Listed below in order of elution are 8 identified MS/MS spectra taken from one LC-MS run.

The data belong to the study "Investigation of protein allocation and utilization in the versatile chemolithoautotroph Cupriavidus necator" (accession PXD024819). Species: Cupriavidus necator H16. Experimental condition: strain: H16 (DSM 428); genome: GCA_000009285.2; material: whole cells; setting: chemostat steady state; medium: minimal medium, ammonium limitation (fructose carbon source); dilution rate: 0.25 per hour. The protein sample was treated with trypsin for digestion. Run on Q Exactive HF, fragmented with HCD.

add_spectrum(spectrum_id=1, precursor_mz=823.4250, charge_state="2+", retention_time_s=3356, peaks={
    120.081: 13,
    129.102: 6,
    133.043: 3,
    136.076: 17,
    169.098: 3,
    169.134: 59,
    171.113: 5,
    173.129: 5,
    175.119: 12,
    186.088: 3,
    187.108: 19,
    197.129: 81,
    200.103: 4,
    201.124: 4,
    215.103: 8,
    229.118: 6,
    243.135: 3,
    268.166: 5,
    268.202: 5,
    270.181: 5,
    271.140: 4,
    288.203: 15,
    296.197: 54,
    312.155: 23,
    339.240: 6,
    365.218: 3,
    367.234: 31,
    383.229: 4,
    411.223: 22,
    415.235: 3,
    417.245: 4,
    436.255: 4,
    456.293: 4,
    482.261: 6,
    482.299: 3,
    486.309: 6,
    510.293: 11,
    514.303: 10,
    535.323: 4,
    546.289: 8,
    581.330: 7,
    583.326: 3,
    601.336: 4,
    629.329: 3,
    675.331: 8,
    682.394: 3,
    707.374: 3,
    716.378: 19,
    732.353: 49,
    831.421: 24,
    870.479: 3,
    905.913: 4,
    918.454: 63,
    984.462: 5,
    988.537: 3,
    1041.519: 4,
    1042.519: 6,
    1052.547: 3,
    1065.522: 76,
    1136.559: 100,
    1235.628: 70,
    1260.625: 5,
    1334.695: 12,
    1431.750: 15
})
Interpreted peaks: 175.119 -> y1 +R; 288.203 -> y2 +L; 417.245 -> y3 +E; 546.289 -> y4 +E; 675.331 -> y5 +E; 732.353 -> y6 +G; 831.421 -> y7 +V; 918.454 -> y8 +S; 1065.522 -> y9 +F; 1136.559 -> y10 +A; 1235.628 -> y11 +V; 1334.695 -> y12 +V; 1431.750 -> y13 +P; 716.378 -> y13 2+; 215.103 -> b2 +DV; 312.155 -> b3 +P; 411.223 -> b4 +V; 510.293 -> b5 +V; 581.330 -> b6 +A; 707.374 -> y13-H2O 2+; 187.108 -> a2; 383.229 -> a4; 482.299 -> a5; 169.134 -> internal VP-CO; 171.113 -> internal VA; 197.129 -> internal VP; 243.135 -> internal EL; 270.181 -> internal VVA; 296.197 -> internal VPV; 367.234 -> internal PVVA; 514.303 -> internal PVVAF; 601.336 -> internal PVVAFS; 120.081 -> immonium F
Leading candidate: DVPVVAFSVGEEELR
Est. probability: 99%
Precursor error: -0.3 ppm
Intensity explained: 86%
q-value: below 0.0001
Precursor neutral mass: 1644.835 Da

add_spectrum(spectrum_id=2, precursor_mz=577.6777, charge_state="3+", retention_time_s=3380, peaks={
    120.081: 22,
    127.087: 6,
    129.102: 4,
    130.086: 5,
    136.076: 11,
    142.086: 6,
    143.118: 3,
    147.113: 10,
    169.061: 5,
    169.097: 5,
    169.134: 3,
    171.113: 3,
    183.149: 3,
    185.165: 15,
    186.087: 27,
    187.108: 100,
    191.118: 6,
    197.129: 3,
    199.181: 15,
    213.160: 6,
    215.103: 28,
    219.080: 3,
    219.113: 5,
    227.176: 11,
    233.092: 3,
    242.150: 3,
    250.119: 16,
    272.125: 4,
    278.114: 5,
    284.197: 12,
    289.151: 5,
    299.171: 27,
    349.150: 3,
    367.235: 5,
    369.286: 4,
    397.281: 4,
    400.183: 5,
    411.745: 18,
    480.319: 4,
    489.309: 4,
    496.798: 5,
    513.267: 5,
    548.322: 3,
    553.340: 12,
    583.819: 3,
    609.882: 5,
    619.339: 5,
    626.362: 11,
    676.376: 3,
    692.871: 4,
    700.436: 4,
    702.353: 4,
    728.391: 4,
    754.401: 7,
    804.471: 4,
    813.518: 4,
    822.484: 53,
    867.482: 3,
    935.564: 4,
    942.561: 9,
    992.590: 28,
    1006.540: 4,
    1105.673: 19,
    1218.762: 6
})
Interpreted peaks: 147.113 -> y1 +K; 822.484 -> y7; 411.745 -> y7 2+; 935.564 -> y8 +L; 992.590 -> y9 +G; 496.798 -> y9 2+; 553.340 -> y10 2+ +L; 1218.762 -> y11 +I; 609.882 -> y11 2+; 215.103 -> b2 +DV; 272.125 -> b3 +G; 400.183 -> b4 +Q; 513.267 -> b5 +L; 129.102 -> y1-H2O; 130.086 -> y1-NH3; 804.471 -> y7-H2O; 187.108 -> a2; 143.118 -> internal LG-CO; 169.134 -> internal PV-CO; 171.113 -> internal LG; 186.087 -> internal GQ; 197.129 -> internal PV; 199.181 -> internal LI-CO; 227.176 -> internal LI; 242.150 -> internal QL; 284.197 -> internal ILG; 299.171 -> internal GQL; 367.235 -> internal GLPV; 397.281 -> internal LILG; 548.322 -> internal PVHTL; 676.376 -> internal PVHTLQ
Leading candidate: DVGQLILGLPVHTLQK
Est. probability: 99%
Precursor error: +1.3 ppm
Intensity explained: 66%
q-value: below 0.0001
Source protein: PRTRC system protein D (PHG330, Q7WX12)
Position in protein: 109-124
Precursor neutral mass: 1730.011 Da

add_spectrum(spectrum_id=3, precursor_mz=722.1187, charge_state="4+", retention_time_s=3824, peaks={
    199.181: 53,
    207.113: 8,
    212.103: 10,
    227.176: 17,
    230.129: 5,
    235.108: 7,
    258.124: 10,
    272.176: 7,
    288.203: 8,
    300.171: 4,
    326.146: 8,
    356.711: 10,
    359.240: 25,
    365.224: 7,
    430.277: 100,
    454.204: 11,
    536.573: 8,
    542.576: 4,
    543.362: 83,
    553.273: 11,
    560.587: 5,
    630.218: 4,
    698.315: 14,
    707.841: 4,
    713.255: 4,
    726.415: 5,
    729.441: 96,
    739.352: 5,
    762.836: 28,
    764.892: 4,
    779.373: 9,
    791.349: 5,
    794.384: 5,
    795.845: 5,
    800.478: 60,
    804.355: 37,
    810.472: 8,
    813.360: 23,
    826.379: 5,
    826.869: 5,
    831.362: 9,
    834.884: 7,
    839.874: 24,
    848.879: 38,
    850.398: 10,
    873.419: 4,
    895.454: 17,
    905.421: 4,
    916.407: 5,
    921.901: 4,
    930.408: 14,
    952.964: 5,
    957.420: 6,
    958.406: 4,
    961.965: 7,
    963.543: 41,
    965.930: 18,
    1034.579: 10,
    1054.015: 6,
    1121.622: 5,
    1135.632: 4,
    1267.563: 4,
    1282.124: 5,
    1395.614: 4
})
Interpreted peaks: 288.203 -> y2 +LR; 359.240 -> y3 +A; 430.277 -> y4 +A; 543.362 -> y5 +L; 729.441 -> y6 +W; 365.224 -> y6 2+; 800.478 -> y7 +A; 963.543 -> y8 +Y; 1034.579 -> y9 +A; 1135.632 -> y10 +T; 1054.015 -> y18 2+; 227.176 -> b2 +LI; 1121.622 -> b9; 961.965 -> b17 2+; 356.711 -> y6-NH3 2+; 952.964 -> b17-H2O 2+; 199.181 -> a2; 207.113 -> internal AY-CO; 212.103 -> internal PN; 230.129 -> internal AW-CO; 235.108 -> internal AY; 258.124 -> internal AW; 272.176 -> internal WL-CO; 300.171 -> internal WL; 326.146 -> internal PNN; 454.204 -> internal PNNQ; 553.273 -> internal PNNQV; 630.218 -> internal PC[+57.0215]DGAE; 739.352 -> internal PNNQVW
Leading candidate: LIPNNQVWRPC[+57.0215]DGAETAYAWLAALR
Est. probability: 99%
Precursor error: +0.5 ppm
Intensity explained: 64%
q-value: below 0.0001
Source protein: Transketolase, chromosomal (cbbTC, P21725)
Position in protein: 490-514
Precursor neutral mass: 2884.446 Da

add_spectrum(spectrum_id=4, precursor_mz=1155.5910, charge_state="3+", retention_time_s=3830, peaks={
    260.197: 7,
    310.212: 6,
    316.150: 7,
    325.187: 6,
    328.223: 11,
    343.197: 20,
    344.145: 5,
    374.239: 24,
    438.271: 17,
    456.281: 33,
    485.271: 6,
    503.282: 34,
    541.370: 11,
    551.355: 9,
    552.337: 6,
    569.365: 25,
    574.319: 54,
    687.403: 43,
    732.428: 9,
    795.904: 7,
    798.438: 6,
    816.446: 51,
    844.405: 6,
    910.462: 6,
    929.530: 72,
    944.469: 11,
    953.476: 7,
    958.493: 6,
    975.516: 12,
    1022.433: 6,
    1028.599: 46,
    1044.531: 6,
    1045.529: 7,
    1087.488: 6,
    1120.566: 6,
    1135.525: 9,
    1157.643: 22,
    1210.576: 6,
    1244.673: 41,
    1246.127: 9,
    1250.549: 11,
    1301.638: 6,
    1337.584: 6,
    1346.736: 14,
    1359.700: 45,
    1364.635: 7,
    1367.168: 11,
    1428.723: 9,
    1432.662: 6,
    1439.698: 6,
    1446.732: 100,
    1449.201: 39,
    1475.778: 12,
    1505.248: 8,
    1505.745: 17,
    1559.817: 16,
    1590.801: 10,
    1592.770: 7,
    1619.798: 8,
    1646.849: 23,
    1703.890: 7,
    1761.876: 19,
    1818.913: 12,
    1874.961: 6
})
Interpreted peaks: 260.197 -> y2 +LK; 374.239 -> y3 +N; 503.282 -> y4 +E; 574.319 -> y5 +A; 687.403 -> y6 +L; 816.446 -> y7 +E; 929.530 -> y8 +L; 1028.599 -> y9 +V; 1157.643 -> y10 +E; 1244.673 -> y11 +S; 1359.700 -> y12 +D; 1446.732 -> y13 +S; 1559.817 -> y14 +L; 1646.849 -> y15 +S; 1761.876 -> y16 +D; 1874.961 -> y17 +L; 1367.168 -> y25 2+; 1505.248 -> y27 2+ +IY; 1619.798 -> y29 2+ +TQ; 328.223 -> b3 +LLT; 456.281 -> b4 +Q; 569.365 -> b5 +I; 732.428 -> b6 +Y; 975.516 -> b8 +NE; 1346.736 -> b12; 1475.778 -> b13 +E; 1590.801 -> b14 +D; 795.904 -> b14 2+; 1703.890 -> b15 +L; 1818.913 -> b16 +D; 953.476 -> b17 2+ +S; 485.271 -> y4-H2O; 798.438 -> y7-H2O; 1428.723 -> y13-H2O; 1301.638 -> y24-NH3 2+; 1439.698 -> y26-H2O 2+; 310.212 -> b3-H2O; 438.271 -> b4-H2O; 551.355 -> b5-H2O; 552.337 -> b5-NH3; 958.493 -> b8-NH3; 1044.531 -> b9-H2O; 1045.529 -> b9-NH3; 944.469 -> b17-H2O 2+; 1210.576 -> b22-NH3 2+; 541.370 -> a5; 316.150 -> internal LDS; 325.187 -> internal LTQ-H2O; 343.197 -> internal LTQ; 344.145 -> internal VED; 1505.745 -> y27 2+ isotope
Leading candidate: LLTQIYNESGKVEDLDSLSDSEVLELAENLK
Est. probability: 99%
Precursor error: +1.6 ppm
Intensity explained: 89%
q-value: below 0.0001
Source protein: DNA-directed RNA polymerase subunit beta (rpoB, Q0K606)
Position in protein: 1163-1193
Precursor neutral mass: 3463.751 Da

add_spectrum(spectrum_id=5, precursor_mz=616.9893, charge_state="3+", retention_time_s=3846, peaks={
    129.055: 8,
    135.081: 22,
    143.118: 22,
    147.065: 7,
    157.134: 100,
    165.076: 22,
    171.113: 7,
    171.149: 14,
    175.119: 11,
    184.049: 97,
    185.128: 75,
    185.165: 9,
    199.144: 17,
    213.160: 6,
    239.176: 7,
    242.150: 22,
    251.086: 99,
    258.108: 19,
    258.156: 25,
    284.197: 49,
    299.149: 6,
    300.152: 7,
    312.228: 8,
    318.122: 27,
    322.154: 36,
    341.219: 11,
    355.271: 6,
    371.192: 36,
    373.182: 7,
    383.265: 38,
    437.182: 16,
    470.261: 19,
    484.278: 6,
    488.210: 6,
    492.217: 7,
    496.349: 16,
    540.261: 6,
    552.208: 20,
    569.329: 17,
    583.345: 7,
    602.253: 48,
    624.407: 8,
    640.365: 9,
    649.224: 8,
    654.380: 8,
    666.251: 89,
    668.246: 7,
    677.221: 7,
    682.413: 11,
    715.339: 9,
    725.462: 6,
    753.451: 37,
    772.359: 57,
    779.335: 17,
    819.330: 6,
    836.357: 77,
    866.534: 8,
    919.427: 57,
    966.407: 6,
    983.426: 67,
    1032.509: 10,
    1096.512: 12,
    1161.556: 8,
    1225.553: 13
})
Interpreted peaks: 175.119 -> y1 +R; 322.154 -> y2 +M[+15.9949]; 437.182 -> y3 +D; 552.208 -> y4 +D; 666.251 -> y5 +N; 779.335 -> y6 +I; 836.357 -> y7 +G; 983.426 -> y8 +F; 492.217 -> y8 2+; 1096.512 -> y9 +I; 1225.553 -> y10 +E; 185.128 -> b2 +AI; 284.197 -> b3 +V; 383.265 -> b4 +V; 496.349 -> b5 +I; 624.407 -> b6 +Q; 753.451 -> b7 +E; 866.534 -> b8 +I; 258.156 -> y2-CH4SO; 373.182 -> y3-CH4SO; 488.210 -> y4-CH4SO; 602.253 -> y5-CH4SO; 649.224 -> y5-NH3; 715.339 -> y6-CH4SO; 772.359 -> y7-CH4SO; 819.330 -> y7-NH3; 919.427 -> y8-CH4SO; 966.407 -> y8-NH3; 1032.509 -> y9-CH4SO; 1161.556 -> y10-CH4SO; 157.134 -> a2; 355.271 -> a4; 143.118 -> internal GI-CO; 171.113 -> internal GI; 171.149 -> internal VV-CO; 185.165 -> internal IV-CO; 199.144 -> internal VV; 213.160 -> internal IV; 242.150 -> internal IQ; 258.108 -> internal QE; 312.228 -> internal IVV; 341.219 -> internal VIQ; 371.192 -> internal IQE; 470.261 -> internal VIQE; 484.278 -> internal IQEI
Leading candidate: AIVVIQEIFGINDDM[+15.9949]R
Est. probability: 99%
Precursor error: +0.5 ppm
Intensity explained: 75%
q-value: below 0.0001
Source protein: Dienelactone hydrolase family protein (H16_A2215, Q0K9K9)
Position in protein: 29-44
Precursor neutral mass: 1847.946 Da

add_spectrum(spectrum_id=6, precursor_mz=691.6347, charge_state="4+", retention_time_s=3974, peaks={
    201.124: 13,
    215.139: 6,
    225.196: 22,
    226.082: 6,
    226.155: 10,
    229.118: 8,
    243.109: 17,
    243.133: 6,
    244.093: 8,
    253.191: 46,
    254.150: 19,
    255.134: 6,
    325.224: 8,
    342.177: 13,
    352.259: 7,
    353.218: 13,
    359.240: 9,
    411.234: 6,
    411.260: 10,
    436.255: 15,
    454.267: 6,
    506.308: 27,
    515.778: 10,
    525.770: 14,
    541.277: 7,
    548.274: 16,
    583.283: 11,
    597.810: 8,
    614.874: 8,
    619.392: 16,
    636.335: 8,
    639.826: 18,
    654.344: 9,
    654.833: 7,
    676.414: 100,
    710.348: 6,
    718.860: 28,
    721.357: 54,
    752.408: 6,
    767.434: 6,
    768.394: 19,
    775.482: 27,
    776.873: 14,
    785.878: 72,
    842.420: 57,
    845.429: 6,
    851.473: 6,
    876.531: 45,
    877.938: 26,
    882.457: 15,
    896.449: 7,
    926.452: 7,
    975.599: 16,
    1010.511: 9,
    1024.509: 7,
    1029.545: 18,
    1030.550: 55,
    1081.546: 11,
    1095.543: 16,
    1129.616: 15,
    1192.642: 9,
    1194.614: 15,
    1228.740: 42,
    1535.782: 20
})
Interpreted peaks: 359.240 -> y3 +ALR; 506.308 -> y4 +F; 619.392 -> y5 +L; 676.414 -> y6 +G; 775.482 -> y7 +V; 876.531 -> y8 +T; 975.599 -> y9 +V; 1228.740 -> y12 +PGV; 614.874 -> y12 2+; 229.118 -> b2 +ID; 896.449 -> b8; 1024.509 -> b9 +Q; 1095.543 -> b10 +A; 548.274 -> b10 2+; 1194.614 -> b11 +V; 597.810 -> b11 2+; 654.833 -> b12 2+ +N; 718.860 -> b13 2+ +Q; 1535.782 -> b14 +V; 768.394 -> b14 2+; 845.429 -> b16 2+ +PG; 1129.616 -> b22 2+; 710.348 -> b13-NH3 2+; 201.124 -> a2; 215.139 -> internal LE-CO; 243.109 -> internal NQ; 243.133 -> internal LE; 254.150 -> internal VPG; 342.177 -> internal VNQ; 353.218 -> internal VPGV; 454.267 -> internal PGVVT
Leading candidate: IDDPRGLEQAVNQVPGVVTVGLFALR
Est. probability: 99%
Precursor error: +0.6 ppm
Intensity explained: 49%
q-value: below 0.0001
Source protein: Ribose-5-phosphate isomerase A (rpiA, Q0K980)
Position in protein: 185-210
Precursor neutral mass: 2762.510 Da

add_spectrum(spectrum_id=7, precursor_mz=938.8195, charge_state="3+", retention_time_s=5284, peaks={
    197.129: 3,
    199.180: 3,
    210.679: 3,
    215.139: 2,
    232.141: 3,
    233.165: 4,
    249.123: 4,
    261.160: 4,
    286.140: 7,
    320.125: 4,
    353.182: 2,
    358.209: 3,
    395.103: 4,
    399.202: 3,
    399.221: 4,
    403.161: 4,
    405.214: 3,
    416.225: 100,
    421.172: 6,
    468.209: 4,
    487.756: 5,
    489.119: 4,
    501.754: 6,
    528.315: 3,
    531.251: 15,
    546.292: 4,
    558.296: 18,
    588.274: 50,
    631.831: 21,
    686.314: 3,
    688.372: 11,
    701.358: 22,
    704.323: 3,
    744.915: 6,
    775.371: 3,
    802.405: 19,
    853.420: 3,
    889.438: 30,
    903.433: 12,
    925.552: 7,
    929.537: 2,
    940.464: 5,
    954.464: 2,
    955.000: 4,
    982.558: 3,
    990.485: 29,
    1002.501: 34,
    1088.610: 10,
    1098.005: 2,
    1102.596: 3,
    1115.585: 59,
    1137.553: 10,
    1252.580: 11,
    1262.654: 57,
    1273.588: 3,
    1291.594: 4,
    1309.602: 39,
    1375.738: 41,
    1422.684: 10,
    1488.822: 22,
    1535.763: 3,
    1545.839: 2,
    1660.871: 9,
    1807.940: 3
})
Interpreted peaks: 232.141 -> y2 +GR; 416.225 -> y4 +PS; 531.251 -> y5 +D; 588.274 -> y6 +G; 701.358 -> y7 +I; 802.405 -> y8 +T; 889.438 -> y9 +S; 990.485 -> y10 +T; 1137.553 -> y11 +F; 1252.580 -> y12 +D; 1309.602 -> y13 +G; 1422.684 -> y14 +I; 1535.763 -> y15 +L; 399.202 -> y4-NH3; 1291.594 -> y13-H2O; 353.182 -> b3-NH3; 468.209 -> b4-NH3; 775.371 -> b7-NH3; 903.433 -> b8-NH3; 1002.501 -> b9-NH3; 501.754 -> b9-NH3 2+; 1115.585 -> b10-NH3; 558.296 -> b10-NH3 2+; 1262.654 -> b11-NH3; 631.831 -> b11-NH3 2+; 1375.738 -> b12-NH3; 688.372 -> b12-NH3 2+; 1488.822 -> b13-NH3; 744.915 -> b13-NH3 2+; 1545.839 -> b14-NH3; 1660.871 -> b15-NH3; 1807.940 -> b16-NH3; 955.000 -> b17-NH3 2+; 197.129 -> internal TI-H2O; 215.139 -> internal TI; 233.165 -> internal IF-CO; 249.123 -> internal FT; 261.160 -> internal IF; 286.140 -> internal DLG; 320.125 -> internal GDF; 399.221 -> internal LIGD; 421.172 -> internal GDFT
Leading candidate: QLQDLGHQVIFLIGDFTSTIGDPSGR
Est. probability: 99%
Precursor error: +0.7 ppm
Intensity explained: 90%
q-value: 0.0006
Source protein: Tyrosine--tRNA ligase (tyrS, Q0KED1)
Position in protein: 78-103
Precursor neutral mass: 2813.437 Da

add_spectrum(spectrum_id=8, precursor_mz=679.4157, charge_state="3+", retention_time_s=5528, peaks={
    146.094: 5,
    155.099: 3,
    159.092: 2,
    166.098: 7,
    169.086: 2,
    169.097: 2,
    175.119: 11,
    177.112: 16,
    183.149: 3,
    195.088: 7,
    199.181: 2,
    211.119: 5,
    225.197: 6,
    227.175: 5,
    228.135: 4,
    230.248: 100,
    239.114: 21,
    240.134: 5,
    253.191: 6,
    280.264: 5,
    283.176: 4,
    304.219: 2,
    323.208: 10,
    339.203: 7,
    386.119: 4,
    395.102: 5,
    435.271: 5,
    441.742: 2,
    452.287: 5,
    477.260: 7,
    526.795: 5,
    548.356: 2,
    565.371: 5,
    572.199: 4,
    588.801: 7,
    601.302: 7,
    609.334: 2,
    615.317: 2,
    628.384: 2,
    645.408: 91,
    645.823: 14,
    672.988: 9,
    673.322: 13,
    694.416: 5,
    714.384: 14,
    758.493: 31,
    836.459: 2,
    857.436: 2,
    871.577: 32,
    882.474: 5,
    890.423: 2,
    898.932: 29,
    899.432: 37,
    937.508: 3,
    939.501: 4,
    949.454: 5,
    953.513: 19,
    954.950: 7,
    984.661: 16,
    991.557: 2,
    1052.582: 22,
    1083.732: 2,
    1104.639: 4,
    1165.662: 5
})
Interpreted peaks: 175.119 -> y1 +R; 435.271 -> y3 +FL; 548.356 -> y4 +L; 645.408 -> y5 +P; 323.208 -> y5 2+; 758.493 -> y6 +L; 871.577 -> y7 +L; 984.661 -> y8 +L; 1083.732 -> y9 +V; 228.135 -> b3 +VGA; 601.302 -> b6 +MIE; 714.384 -> b7 +I; 882.474 -> b9 +PA; 953.513 -> b10 +A; 1052.582 -> b11 +V; 1165.662 -> b12 +L; 628.384 -> y5-NH3; 169.097 -> internal PA; 199.181 -> internal LL-CO; 227.175 -> internal LL; 240.134 -> internal PAA; 339.203 -> internal PAAV; 452.287 -> internal PAAVL; 565.371 -> internal PAAVLL
Leading candidate: VGAMIEIPAAVLLLPLFLR
Est. probability: 99%
Precursor error: -0.7 ppm
Intensity explained: 45%
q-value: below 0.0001
Source protein: Phosphoenolpyruvate-protein phosphotransferase (phbI, P23536)
Position in protein: 441-459
Precursor neutral mass: 2035.225 Da